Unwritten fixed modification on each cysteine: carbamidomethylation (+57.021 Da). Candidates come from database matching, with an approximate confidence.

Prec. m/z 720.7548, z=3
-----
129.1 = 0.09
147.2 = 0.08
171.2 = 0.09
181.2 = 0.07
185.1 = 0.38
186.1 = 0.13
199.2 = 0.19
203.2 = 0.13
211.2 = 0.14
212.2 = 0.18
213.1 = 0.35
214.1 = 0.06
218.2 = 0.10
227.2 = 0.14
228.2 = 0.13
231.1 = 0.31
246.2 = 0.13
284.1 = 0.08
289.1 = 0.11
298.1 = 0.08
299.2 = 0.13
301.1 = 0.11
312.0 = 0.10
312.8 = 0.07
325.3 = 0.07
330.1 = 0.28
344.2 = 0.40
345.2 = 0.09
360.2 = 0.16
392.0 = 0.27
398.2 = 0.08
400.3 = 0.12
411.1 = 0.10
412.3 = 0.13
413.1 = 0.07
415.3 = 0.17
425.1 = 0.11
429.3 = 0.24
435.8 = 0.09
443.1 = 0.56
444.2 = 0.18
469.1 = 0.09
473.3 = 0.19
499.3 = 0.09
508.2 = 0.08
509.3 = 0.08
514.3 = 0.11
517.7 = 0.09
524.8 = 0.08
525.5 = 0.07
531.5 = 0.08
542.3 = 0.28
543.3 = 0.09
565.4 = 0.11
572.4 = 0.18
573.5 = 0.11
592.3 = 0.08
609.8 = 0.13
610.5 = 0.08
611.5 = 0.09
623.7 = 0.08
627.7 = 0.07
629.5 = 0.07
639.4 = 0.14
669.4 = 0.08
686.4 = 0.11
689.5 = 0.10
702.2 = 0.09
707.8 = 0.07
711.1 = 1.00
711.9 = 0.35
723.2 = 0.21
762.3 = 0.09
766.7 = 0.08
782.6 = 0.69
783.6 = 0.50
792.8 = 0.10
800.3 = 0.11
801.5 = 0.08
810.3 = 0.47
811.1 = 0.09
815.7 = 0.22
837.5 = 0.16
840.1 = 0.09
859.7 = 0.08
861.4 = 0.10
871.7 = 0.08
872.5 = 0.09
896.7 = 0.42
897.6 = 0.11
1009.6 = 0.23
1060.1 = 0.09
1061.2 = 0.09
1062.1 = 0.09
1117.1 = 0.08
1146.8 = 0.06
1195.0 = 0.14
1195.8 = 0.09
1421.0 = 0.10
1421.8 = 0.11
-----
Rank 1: IVMVVPTPEGQLNPLVLAAAK 0.99
PTMs: none
Theoretical neutral mass: 2159.2388 Da
Precursor mass error: +1.7 ppm
Matched intensity: 44%
Cleavages seen: 16 of 20
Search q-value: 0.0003
Source protein: Histidinol dehydrogenase (hisD, A0AAX3WNW1)
Stretches of unproven order: I1-V2, E9-Q11, P14-L15
Ion assignments: y1-H2O at 129.1, y1 at 147.2, a2 at 185.1, b2 at 213.1, y2 at 218.2, y3 at 289.1, b3 at 344.2, y4 at 360.2, y8^2 at 392.0, b4 at 443.1, b4 13C at 444.2, y5 at 473.3, a5 at 514.3, b5 at 542.3, b5 13C at 543.3, y6 at 572.4, b6 at 639.4, y14^2 at 711.1, y8 at 782.6, y16^2 at 810.3, b8 at 837.5, y17^2 at 859.7, y9 at 896.7, y9 13C at 897.6, y10 at 1009.6

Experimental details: Origin (species): Methylorubrum extorquens PA1. Sample details: strain: PA1; material: bacterial cells. Enzymatic digestion was performed using trypsin. Setup: Orbitrap Fusion, HCD. MS2 resolution: low (0.5 m/z tolerance).